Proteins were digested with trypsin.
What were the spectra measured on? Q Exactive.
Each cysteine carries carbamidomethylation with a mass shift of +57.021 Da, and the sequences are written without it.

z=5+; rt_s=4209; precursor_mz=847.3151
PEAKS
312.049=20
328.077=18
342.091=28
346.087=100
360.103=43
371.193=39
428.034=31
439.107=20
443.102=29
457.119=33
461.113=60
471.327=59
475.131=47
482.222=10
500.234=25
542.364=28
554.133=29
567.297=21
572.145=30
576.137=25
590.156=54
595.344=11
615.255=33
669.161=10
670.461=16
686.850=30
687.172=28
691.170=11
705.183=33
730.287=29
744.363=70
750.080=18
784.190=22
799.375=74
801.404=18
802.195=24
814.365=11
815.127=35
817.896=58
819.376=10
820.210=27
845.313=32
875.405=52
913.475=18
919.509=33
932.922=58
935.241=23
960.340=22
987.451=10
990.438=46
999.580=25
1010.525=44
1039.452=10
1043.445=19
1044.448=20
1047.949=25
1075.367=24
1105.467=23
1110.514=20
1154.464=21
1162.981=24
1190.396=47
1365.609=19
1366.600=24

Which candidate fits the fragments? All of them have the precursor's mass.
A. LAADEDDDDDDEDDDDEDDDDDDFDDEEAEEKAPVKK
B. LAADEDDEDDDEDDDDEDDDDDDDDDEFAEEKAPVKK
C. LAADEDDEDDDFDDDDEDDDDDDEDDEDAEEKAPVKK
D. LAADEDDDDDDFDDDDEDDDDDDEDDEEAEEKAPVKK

Which one? A, LAADEDDDDDDEDDDDEDDDDDDFDDEEAEEKAPVKK.

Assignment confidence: very strong
What each peak is: 346.087 [internal-DDD]; 744.363 [y13 2+]; 461.113 [internal-DDDD]; 471.327 [y4]; 932.922 [y16 2+]; 817.896 [y14 2+]; 875.405 [y15 2+]; 1190.396 [b11]; 475.131 [internal-DEDD]; 990.438 [y17 2+]; 360.103 [internal-DED]; 371.193 [b4]; 615.255 [b6]; 845.313 [b8]; 686.850 [y12 2+]; 730.287 [b7]; 542.364 [y5]; 342.091 [internal-DED-H2O]; 999.580 [y9]; 1047.949 [y18 2+]; 500.234 [b5]; 1162.981 [y20 2+]; 1075.367 [b10]; 1105.467 [y19 2+]; 960.340 [b9]; 1154.464 [y20-NH3 2+]; 670.461 [y6]; 482.222 [b5-H2O]